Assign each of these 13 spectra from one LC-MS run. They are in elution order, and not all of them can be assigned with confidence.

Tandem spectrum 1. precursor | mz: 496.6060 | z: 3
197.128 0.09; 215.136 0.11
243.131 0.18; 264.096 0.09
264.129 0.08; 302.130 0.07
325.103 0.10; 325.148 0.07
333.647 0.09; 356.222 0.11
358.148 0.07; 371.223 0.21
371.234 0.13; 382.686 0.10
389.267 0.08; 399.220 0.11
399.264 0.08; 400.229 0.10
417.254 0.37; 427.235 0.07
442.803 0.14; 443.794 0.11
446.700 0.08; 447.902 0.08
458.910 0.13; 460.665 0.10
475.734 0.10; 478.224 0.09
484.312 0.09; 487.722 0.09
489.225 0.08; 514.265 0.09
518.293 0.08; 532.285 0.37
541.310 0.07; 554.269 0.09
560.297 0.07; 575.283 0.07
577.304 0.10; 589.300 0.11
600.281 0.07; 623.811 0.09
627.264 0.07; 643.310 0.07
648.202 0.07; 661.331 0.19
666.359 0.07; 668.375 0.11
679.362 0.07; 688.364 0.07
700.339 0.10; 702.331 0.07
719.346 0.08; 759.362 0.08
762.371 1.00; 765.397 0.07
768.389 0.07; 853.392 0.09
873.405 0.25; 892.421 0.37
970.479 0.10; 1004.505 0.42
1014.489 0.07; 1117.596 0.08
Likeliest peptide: LKEILETEDKNR, probability 99%
Formula: C63H110N18O23
Mass error: -2.0 ppm
Fragment matches: 417.254 (y3 +KNR) | 532.285 (y4 +D) | 661.331 (y5 +E) | 762.371 (y6 +T) | 1004.505 (y8 +LE) | 1117.596 (y9 +I) | 623.811 (y10^2 +E) | 458.910 (y11^3 +K) | 371.234 (b3 +LKE) | 484.312 (b4 +I) | 400.229 (y3-17) | 514.265 (y4-18) | 643.310 (y5-18) | 873.405 (y7-18) | 679.362 (y11-17^2) | 356.222 (int(EIL))

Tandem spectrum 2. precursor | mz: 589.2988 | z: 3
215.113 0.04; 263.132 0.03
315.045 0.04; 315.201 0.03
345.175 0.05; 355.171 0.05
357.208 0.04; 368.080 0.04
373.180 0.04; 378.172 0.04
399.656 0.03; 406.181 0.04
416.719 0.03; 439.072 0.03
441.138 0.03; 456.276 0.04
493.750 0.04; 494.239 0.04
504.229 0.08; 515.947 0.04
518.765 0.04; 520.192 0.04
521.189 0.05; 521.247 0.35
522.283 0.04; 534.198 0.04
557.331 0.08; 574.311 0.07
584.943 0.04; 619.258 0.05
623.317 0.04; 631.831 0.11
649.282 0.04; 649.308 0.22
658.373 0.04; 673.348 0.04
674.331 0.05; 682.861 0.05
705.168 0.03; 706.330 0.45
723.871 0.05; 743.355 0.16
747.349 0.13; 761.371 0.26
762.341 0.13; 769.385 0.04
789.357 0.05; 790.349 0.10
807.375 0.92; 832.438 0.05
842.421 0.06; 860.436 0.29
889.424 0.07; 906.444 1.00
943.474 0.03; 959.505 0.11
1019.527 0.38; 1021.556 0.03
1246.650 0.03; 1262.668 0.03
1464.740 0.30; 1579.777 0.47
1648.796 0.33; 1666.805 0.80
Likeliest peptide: VSDTTDKIVTGQMQSR, probability 99%
Formula: C71H124N22O28S
Mass error: +3.9 ppm
Fragment matches: 521.247 (y4) | 649.308 (y5 +Q) | 706.330 (y6 +G) | 807.375 (y7 +T) | 906.444 (y8 +V) | 1019.527 (y9 +I) | 574.311 (y10^2 +K) | 1262.668 (y11 +D) | 631.831 (y11^2) | 1464.740 (y13 +TT) | 1579.777 (y14 +D) | 1666.805 (y15 +S) | 504.229 (b5) | 619.258 (b6 +D) | 747.349 (b7 +K) | 860.436 (b8 +I) | 959.505 (b9 +V) | 623.317 (b12^2 +TGQ) | 373.180 (y3-17) | 789.357 (y7-18) | 790.349 (y7-17) | 889.424 (y8-17) | 673.348 (y12-18^2) | 723.871 (y13-18^2) | 1648.796 (y15-18) | 842.421 (b8-18) | 832.438 (a8) | 345.175 (int(TDK))

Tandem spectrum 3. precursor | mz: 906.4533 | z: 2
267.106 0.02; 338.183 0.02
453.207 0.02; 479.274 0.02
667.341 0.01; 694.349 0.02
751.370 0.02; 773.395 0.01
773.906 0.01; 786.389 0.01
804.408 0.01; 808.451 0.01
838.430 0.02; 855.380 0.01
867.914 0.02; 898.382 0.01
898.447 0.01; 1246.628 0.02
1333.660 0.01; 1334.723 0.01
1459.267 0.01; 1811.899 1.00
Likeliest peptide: HEVISQGGVTHTIDYR, probability 90%
Formula: C78H122N24O26
Mass error: -2.3 ppm
Fragment matches: 338.183 (y2 +YR) | 453.207 (y3 +D) | 667.341 (y5 +TI) | 804.408 (y6 +H) | 1333.660 (y12) | 773.395 (y14^2 +VI) | 267.106 (b2 +HE) | 694.349 (b6) | 751.370 (b7 +G) | 1246.628 (b12) | 786.389 (y6-18) | 1811.899 (parent)

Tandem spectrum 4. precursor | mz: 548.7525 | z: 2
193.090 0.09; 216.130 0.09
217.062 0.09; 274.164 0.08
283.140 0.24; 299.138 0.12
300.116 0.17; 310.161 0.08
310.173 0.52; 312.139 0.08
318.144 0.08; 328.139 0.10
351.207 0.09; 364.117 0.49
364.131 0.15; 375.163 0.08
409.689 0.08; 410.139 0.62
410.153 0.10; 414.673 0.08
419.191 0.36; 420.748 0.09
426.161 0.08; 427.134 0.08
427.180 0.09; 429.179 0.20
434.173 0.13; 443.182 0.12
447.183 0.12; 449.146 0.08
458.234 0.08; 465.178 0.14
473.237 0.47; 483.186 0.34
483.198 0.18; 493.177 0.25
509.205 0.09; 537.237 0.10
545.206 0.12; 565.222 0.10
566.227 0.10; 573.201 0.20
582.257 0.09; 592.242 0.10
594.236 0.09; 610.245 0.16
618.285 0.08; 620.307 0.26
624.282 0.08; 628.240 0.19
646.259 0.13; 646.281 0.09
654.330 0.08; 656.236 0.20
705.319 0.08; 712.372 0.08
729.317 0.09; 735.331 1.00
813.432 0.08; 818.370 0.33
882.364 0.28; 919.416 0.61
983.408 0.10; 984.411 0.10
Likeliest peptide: LTM[Oxidation]DFYYK, probability 50%; ITM[Oxidation]DFYYK, probability 50%
The I/L forms fit the peaks equally well.
Fragment matches, taking the likeliest candidate: 310.173 (y2 +YK) | 473.237 (y3 +Y) | 620.307 (y4 +F) | 735.331 (y5 +D) | 882.364 (y6 +M[Oxidation]) | 983.408 (y7 +T) | 818.370 (y6-64) | 919.416 (y7-64) | 483.198 (y7-18^2) | 364.117 (int(TM[Oxidation]D)) | 410.139 (int(M[Oxidation]DF)) | 426.161 (int(DFY)) | 573.201 (int(M[Oxidation]DFY)) | 984.411 (y7 iso1)

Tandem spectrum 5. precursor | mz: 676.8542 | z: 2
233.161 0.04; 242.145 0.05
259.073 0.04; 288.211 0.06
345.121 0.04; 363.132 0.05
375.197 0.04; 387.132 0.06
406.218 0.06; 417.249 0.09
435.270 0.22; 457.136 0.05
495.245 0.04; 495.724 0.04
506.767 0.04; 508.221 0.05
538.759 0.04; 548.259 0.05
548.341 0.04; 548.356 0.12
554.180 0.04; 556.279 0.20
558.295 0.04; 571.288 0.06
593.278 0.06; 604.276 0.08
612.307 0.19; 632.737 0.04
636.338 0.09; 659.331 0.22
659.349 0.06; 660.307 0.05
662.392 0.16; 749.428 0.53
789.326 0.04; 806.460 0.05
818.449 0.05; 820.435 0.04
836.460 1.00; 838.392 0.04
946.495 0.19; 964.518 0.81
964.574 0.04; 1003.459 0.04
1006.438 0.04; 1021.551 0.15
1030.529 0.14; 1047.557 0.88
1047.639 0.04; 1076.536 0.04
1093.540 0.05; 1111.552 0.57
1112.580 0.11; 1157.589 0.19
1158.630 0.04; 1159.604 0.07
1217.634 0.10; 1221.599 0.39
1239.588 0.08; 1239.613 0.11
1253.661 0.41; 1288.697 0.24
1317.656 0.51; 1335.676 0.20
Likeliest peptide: LQM[Oxidation]QSSNIFLR, probability 99%
Formula: C58H97N17O18S
Mass error: +1.5 ppm
Fragment matches: 435.270 (y3 +FLR) | 548.356 (y4 +I) | 662.392 (y5 +N) | 749.428 (y6 +S) | 836.460 (y7 +S) | 964.518 (y8 +Q) | 1111.552 (y9 +M[Oxidation]) | 556.279 (y9^2) | 1239.613 (y10 +Q) | 604.276 (b5) | 818.449 (y7-18) | 1047.557 (y9-64) | 1093.540 (y9-18) | 1221.599 (y10-18) | 345.121 (int(M[Oxidation]QS-18)) | 363.132 (int(M[Oxidation]QS))

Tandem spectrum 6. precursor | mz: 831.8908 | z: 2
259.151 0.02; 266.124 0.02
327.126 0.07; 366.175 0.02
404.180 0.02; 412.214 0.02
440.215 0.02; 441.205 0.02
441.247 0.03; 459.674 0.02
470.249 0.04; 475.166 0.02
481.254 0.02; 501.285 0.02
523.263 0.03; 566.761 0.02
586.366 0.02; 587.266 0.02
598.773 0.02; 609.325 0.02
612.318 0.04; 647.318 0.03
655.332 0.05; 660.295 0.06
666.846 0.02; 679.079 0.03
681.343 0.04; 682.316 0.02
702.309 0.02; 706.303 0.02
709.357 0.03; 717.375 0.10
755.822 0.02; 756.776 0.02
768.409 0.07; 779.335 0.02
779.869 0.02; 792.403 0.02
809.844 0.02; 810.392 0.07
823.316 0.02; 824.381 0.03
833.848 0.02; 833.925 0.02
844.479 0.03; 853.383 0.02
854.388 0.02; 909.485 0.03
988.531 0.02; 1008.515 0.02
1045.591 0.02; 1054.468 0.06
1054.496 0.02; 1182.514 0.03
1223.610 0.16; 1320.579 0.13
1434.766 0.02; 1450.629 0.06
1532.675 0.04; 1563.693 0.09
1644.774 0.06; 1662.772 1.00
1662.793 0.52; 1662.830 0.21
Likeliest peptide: VLMHQEDGMVSGFGR, probability 90%
Formula: C70H111N21O22S2
Mass error: +1.0 ppm
Fragment matches: 523.263 (y5) | 810.392 (y8 +GMV) | 1054.468 (y10 +ED) | 1182.514 (y11 +Q) | 660.295 (y12^2 +H) | 1450.629 (y13 +M) | 1563.693 (y14 +L) | 481.254 (b4) | 609.325 (b5 +Q) | 853.383 (b7 +ED) | 1662.772 (parent)

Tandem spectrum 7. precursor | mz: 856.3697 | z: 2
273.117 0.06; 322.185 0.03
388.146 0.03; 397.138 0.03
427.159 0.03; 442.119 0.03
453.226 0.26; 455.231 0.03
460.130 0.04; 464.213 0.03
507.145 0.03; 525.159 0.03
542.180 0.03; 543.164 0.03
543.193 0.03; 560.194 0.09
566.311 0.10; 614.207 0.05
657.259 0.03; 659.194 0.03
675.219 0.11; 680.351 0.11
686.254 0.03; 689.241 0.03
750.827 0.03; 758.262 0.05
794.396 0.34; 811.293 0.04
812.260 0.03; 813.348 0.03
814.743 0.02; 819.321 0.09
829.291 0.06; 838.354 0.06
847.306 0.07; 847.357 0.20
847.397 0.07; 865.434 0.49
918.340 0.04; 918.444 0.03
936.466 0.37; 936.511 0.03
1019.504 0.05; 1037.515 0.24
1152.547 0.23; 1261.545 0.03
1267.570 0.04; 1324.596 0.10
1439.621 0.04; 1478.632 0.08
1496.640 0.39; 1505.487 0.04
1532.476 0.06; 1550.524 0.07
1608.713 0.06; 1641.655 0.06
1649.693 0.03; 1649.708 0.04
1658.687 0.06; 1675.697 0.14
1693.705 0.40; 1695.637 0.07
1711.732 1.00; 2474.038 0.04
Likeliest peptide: SQGDGDDTAANNIMFR, probability 99%
Formula: C68H106N22O28S
Mass error: -1.1 ppm
Fragment matches: 322.185 (y2 +FR) | 453.226 (y3 +M) | 566.311 (y4 +I) | 680.351 (y5 +N) | 794.396 (y6 +N) | 865.434 (y7 +A) | 936.466 (y8 +A) | 1037.515 (y9 +T) | 1152.547 (y10 +D) | 1267.570 (y11 +D) | 1324.596 (y12 +G) | 1439.621 (y13 +D) | 1496.640 (y14 +G) | 273.117 (b3 +SQG) | 388.146 (b4 +D) | 560.194 (b6 +GD) | 675.219 (b7 +D) | 847.306 (b9 +TA) | 918.340 (b10 +A) | 1019.504 (y9-18) | 1478.632 (y14-18) | 427.159 (b5-18) | 542.180 (b6-18) | 543.164 (b6-17) | 758.262 (b8-18) | 829.291 (b9-18) | 847.357 (parent-18^2) | 1711.732 (parent)

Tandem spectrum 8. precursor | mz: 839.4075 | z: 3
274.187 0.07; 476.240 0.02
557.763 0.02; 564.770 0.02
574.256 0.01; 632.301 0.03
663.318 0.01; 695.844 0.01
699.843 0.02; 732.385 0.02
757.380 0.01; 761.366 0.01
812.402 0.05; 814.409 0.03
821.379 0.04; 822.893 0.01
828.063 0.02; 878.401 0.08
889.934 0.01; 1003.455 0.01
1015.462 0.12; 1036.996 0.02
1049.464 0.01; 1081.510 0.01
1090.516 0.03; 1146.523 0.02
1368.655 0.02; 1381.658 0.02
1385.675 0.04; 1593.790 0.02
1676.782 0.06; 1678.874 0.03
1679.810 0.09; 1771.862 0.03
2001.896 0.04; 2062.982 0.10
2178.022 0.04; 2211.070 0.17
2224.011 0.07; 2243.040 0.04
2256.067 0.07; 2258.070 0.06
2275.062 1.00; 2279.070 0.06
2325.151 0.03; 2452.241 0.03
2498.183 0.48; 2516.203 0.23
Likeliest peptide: QLPDGSFKEESAVIHGEM[Oxidation]VGDVR, probability 90%
Formula: C107H170N30O38S
Mass error: -0.3 ppm
Fragment matches: 274.187 (y2 +VR) | 821.379 (y7) | 878.401 (y8 +G) | 1015.462 (y9 +H) | 564.770 (y10^2 +I) | 1385.675 (y13 +SAV) | 1771.862 (y16 +KEE) | 2062.982 (y19 +GSF) | 2178.022 (y20 +D) | 2275.062 (y21 +P) | 2243.040 (b21) | 757.380 (y7-64) | 814.409 (y8-64) | 1368.655 (y13-17) | 2211.070 (y21-64) | 2516.203 (parent) | 632.301 (int(PDGSFK))

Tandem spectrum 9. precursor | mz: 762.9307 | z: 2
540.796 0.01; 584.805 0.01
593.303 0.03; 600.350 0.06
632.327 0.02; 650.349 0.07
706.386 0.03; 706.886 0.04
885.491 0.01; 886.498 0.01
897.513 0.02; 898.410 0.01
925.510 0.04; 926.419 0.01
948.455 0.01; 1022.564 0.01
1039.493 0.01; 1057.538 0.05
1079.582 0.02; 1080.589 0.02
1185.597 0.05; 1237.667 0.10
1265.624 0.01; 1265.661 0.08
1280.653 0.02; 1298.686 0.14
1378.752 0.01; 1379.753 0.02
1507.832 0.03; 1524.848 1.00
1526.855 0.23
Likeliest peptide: LLLQGDREPGWLK, probability 99%
Formula: C70H113N19O19
Mass error: +0.5 ppm
Fragment matches: 600.350 (y5) | 885.491 (y7 +RE) | 1057.538 (y9 +GD) | 1185.597 (y10 +Q) | 593.303 (y10^2) | 1298.686 (y11 +L) | 706.386 (y12^2 +L) | 925.510 (b8) | 1022.564 (b9 +P) | 1079.582 (b10 +G) | 1265.661 (b11 +W) | 1378.752 (b12 +L) | 897.513 (a8) | 1237.667 (a11) | 1524.848 (parent) | 706.886 (y12^2 iso1) | 886.498 (y7 iso1) | 1080.589 (b10 iso1) | 1379.753 (b12 iso1)

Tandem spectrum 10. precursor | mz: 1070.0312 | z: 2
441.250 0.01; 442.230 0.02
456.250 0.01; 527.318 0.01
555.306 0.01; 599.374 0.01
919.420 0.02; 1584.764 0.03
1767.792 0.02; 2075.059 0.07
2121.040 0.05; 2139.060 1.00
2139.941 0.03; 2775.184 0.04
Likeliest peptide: NVDLLSEM[Oxidation]LQEHDEPILK, probability 60%; none of these, probability 40%
Fragment matches: 599.374 (y5) | 1584.764 (y13) | 442.230 (b4) | 555.306 (b5 +L) | 527.318 (a5) | 2139.060 (parent)

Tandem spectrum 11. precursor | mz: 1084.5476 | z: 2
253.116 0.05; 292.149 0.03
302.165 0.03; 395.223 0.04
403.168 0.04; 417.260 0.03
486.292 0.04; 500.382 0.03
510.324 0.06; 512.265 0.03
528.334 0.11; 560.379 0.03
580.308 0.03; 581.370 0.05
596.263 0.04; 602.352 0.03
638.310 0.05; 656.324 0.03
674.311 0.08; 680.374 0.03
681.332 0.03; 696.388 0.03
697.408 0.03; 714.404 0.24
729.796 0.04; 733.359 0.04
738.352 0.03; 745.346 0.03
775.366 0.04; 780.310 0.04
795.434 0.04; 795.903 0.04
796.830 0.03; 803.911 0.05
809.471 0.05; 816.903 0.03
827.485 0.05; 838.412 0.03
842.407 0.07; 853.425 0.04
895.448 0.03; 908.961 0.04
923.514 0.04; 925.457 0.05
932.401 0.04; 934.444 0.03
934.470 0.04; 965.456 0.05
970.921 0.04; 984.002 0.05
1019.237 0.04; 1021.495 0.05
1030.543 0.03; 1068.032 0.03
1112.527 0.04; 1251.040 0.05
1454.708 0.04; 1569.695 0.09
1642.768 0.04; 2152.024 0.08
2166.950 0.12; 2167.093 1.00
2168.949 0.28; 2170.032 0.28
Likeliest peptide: TTVLLADINDFNNVNDVYK, probability 90%
Formula: C96H150N24O33
Mass error: +0.4 ppm
Fragment matches: 638.310 (y5) | 965.456 (y8 +NNV) | 1112.527 (y9 +F) | 1454.708 (y12 +IND) | 1569.695 (y13 +D) | 302.165 (b3 +TTV) | 528.334 (b5 +LL) | 714.404 (b7 +AD) | 827.485 (b8 +I) | 925.457 (y16-17^2) | 510.324 (b5-18) | 581.370 (b6-18) | 696.388 (b7-18) | 809.471 (b8-18) | 923.514 (b9-18)

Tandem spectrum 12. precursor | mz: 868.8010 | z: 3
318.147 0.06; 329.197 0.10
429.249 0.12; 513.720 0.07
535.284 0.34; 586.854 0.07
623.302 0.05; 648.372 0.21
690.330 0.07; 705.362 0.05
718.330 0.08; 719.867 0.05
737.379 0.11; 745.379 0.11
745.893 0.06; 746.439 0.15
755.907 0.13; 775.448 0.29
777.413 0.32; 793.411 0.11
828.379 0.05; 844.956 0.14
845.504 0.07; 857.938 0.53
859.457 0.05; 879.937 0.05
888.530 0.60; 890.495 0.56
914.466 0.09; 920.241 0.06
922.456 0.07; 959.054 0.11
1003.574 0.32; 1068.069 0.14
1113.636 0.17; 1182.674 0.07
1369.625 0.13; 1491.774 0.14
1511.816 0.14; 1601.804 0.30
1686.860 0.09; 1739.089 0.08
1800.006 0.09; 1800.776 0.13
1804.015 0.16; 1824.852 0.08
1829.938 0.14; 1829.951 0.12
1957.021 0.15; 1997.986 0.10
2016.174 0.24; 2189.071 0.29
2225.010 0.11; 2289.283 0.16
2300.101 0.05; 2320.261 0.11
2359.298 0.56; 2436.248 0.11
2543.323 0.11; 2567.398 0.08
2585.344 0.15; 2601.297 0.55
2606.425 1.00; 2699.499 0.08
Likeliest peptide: AKFPLAFIPDVNC[Carbamidomethyl]QILELPYAGK, probability 90%
Formula: C123H190N28O32S
Mass error: -0.4 ppm
Fragment matches: 535.284 (y5) | 648.372 (y6 +L) | 777.413 (y7 +E) | 890.495 (y8 +L) | 1003.574 (y9 +I) | 1829.951 (y16) | 775.448 (b7) | 888.530 (b8 +I) | 737.379 (b13^2) | 1601.804 (b14 +Q) | 857.938 (b15^2 +I) | 1957.021 (b17 +LE) | 1113.636 (y10-18) | 329.197 (b3-18) | 429.249 (int(FPLA))
Probably co-isolated: M[Oxidation]VAC[Carbamidomethyl]IVLFESKPSVALVSSLAGALK [z=3] - 318.147 (b3) | 690.330 (b6) | 746.439 (y8) | 845.504 (y9) | 1804.015 (y18) | 2016.174 (y20) | 2289.283 (y22)

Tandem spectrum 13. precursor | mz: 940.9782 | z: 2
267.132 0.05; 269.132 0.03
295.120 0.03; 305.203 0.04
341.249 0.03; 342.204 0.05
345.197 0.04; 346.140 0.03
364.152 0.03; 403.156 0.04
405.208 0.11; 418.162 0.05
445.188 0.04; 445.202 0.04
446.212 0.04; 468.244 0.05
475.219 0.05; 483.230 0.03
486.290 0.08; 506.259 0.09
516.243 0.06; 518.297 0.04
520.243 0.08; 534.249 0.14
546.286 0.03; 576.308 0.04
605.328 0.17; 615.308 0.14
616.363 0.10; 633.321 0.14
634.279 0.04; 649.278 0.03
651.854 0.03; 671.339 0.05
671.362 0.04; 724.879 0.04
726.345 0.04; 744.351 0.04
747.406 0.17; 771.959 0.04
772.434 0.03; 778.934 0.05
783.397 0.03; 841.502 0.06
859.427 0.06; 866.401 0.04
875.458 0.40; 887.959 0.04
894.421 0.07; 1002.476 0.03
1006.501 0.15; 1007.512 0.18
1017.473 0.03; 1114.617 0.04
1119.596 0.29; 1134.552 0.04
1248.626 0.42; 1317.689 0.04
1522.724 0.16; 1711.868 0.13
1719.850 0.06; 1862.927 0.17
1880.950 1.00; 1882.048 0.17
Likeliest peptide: LGFSEVELMQMVVDGVK, probability 99%
Formula: C83H137N19O26S2
Mass error: -0.3 ppm
Fragment matches: 616.363 (y6) | 747.406 (y7 +M) | 1119.596 (y10 +LMQ) | 1248.626 (y11 +E) | 405.208 (b4) | 534.249 (b5 +E) | 633.321 (b6 +V) | 875.458 (b8 +EL) | 1006.501 (b9 +M) | 1134.552 (b10 +Q) | 516.243 (b5-18) | 615.308 (b6-18) | 744.351 (b7-18) | 506.259 (a5) | 605.328 (a6) | 1880.950 (parent) | 342.204 (int(VEL)) | 346.140 (int(FSE-18)) | 364.152 (int(FSE)) | 1007.512 (b9 iso1)

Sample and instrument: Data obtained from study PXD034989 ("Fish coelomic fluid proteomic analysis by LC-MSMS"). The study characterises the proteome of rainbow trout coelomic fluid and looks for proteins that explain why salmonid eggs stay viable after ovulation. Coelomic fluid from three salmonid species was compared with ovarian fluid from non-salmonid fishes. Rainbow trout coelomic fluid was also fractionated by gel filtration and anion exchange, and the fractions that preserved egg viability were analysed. Enzyme used for proteolysis: trypsin. The mass spectrometer used for acquisition was timsTOF Pro.